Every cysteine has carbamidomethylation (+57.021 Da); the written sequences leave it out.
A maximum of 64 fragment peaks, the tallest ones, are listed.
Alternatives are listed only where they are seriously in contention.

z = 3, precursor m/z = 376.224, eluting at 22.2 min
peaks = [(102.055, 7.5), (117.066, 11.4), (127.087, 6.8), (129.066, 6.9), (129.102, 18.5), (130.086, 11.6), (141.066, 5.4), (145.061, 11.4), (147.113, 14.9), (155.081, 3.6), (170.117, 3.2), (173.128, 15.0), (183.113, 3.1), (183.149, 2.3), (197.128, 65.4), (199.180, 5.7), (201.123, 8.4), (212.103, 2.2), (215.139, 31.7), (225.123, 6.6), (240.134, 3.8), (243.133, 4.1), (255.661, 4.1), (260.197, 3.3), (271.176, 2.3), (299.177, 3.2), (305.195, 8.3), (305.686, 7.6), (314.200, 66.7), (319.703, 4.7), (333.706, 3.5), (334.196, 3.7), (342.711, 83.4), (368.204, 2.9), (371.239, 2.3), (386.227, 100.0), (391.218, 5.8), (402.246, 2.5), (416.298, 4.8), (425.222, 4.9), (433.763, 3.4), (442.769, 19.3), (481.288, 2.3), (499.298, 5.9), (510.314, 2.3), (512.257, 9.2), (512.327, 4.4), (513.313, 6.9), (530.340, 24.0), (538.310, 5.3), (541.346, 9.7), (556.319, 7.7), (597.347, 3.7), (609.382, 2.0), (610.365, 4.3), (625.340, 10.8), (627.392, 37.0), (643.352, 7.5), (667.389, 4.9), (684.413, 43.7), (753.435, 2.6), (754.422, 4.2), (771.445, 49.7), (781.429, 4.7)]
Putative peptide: ELLSGPNRLK
How sure: very strong
Elemental formula: C49H87N15O15
Calculated mass: 1125.6506 Da
Matched intensity: 76%
Bond coverage: 8 of 9
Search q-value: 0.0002
Protein: Phosphoglucomutase-1 (PGM1, P36871)
Position in protein: 210-219
Organism: Homo sapiens
Observed mass: 1125.650 Da
Stretches of unproven order: E1-L2
Fragment annotation: 102.055 = a1 | 117.066 = int SG-CO | 127.087 = int GP-CO | 129.102 = y1-H2O | 130.086 = y1-NH3 | 145.061 = int SG | 147.113 = y1 | 155.081 = int GP | 173.128 = int LS-CO | 183.113 = int LS-H2O | 201.123 = int LS | 212.103 = int PN | 215.139 = a2 | 225.123 = b2-H2O | 243.133 = b2 | 260.197 = y2 | 305.686 = y5-NH3++ | 314.200 = y5++ | 334.196 = y6-NH3++ | 342.711 = y6++ | 368.204 = int PNR | 386.227 = y7++ | 416.298 = y3 | 425.222 = int GPNR | 433.763 = y8-H2O++ | 442.769 = y8++ | 481.288 = int PNRL | 512.327 = y4-H2O | 513.313 = y4-NH3 | 530.340 = y4 | 610.365 = y5-NH3 | 627.392 = y5 | 667.389 = y6-NH3 | 684.413 = y6 | 753.435 = y7-H2O | 754.422 = y7-NH3 | 771.445 = y7

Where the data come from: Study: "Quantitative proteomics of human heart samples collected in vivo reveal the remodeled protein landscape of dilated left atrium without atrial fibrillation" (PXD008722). This sample is of Homo sapiens origin. Conditions of this sample: material: right atrium biopsy; clinical group: mitral valve regurgitation; fraction: 1. Proteolysis: trypsin. Instrument used: Q Exactive. Fragmentation used: HCD.